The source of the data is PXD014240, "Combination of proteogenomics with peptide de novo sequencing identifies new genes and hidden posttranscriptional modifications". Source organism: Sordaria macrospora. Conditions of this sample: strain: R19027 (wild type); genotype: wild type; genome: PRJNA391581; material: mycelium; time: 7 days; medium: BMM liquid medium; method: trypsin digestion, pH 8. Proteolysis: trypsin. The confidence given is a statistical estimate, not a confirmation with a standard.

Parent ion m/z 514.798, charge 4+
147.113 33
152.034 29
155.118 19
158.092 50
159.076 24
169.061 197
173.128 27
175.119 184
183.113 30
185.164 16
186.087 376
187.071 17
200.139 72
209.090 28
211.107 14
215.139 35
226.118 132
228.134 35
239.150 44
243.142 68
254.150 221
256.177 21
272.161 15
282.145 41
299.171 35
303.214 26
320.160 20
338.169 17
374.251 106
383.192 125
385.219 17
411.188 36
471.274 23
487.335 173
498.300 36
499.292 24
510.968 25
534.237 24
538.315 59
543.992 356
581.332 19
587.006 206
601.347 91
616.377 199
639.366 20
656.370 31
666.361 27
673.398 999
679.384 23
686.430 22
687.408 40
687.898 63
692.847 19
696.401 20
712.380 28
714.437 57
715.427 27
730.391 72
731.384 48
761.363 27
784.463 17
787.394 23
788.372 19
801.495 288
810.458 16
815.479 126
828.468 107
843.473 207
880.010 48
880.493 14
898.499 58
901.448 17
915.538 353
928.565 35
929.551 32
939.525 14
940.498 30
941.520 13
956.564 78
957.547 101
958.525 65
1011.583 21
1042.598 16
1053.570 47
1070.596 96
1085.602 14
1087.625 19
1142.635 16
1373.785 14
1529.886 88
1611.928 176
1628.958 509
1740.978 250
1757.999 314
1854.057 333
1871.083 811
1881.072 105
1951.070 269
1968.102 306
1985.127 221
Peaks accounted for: {"175.12": "y1", "303.21": "y2", "374.25": "y3", "487.34": "y4", "616.38": "y5", "673.40": "y6", "801.50": "y7", "915.54": "y8", "1373.79": "y12", "1529.89": "y13", "1628.96": "y14", "1758.00": "y15", "1871.08": "y16", "1985.13": "y17", "186.09": "b2", "299.17": "b3", "656.37": "y6-NH3", "784.46": "y7-NH3", "1611.93": "y14-NH3", "1740.98": "y15-NH3", "1854.06": "y16-NH3", "1968.10": "y17-NH3", "169.06": "b2-NH3", "282.15": "b3-NH3", "411.19": "b4-NH3", "666.36": "b6-NH3", "712.38": "b13-NH3++", "158.09": "a2", "159.08": "int. GE-CO", "187.07": "int. GE", "200.14": "int. AK", "228.13": "int. NL", "256.18": "int. VR", "385.22": "int. EVR", "498.30": "int. LEVR"}
Match: ANLEVRPTFINKGEIAKR (prob. 99%)
Modifications: none
Chemical formula: C91H154N28O26
Share of listed intensity explained: 63%
Bond coverage: 14 of 17
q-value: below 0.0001
From protein: Trehalose-6-phosphate phosphatase (SMACR_07606, A0A8S9A197)
Location: 879-896
Order not fixed by the main ion series: P7-I10